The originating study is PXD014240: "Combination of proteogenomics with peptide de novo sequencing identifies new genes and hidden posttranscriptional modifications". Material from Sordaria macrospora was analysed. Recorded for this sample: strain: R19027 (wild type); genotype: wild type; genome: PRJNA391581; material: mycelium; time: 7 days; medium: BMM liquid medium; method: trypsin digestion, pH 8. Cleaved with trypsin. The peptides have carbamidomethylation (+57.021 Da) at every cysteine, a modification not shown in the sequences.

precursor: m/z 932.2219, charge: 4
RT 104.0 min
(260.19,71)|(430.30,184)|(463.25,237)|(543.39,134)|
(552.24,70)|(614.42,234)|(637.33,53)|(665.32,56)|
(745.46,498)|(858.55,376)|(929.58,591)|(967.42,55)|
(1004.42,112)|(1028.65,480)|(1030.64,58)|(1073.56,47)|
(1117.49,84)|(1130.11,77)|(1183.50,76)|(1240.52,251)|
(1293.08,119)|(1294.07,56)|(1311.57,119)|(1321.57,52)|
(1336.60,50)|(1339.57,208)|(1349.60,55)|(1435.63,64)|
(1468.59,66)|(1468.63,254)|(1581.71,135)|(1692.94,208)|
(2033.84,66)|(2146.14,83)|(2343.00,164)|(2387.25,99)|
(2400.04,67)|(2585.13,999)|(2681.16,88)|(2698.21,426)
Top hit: FPNPHGTSETDGVELWEHPPN[Deamidated]GQGIVALMALGILK
Probability correct: 0.85
Alternatives: none found
Chemical formula: C168H257N43O51S
Error: +0.7 ppm
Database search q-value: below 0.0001
Source protein: Lincomycin-condensing protein lmbA (SMACR_04456, A0A8S8ZUP2)
Residues: 279-313
Measured neutral mass: 3724.858 Da
Order not shown by the fragments: F1-E9, T10-D11, W16-N21, Q23-G24, G32-K35
Peak assignments:
430.30 y4
543.39 y5
552.24 internal-PPN[Deamidated]GQG
614.42 y6
745.46 y7
858.55 y8
929.58 y9
967.42 b9
1028.65 y10
1183.50 b11
1240.52 b12
1293.08 b24^2+
1321.57 b13-H2O
1349.60 b25^2+
1468.63 b14
1581.71 b15
2343.00 b21
2387.25 y22
2400.04 b22
2585.13 b24
2681.16 b25-NH3
2698.21 b25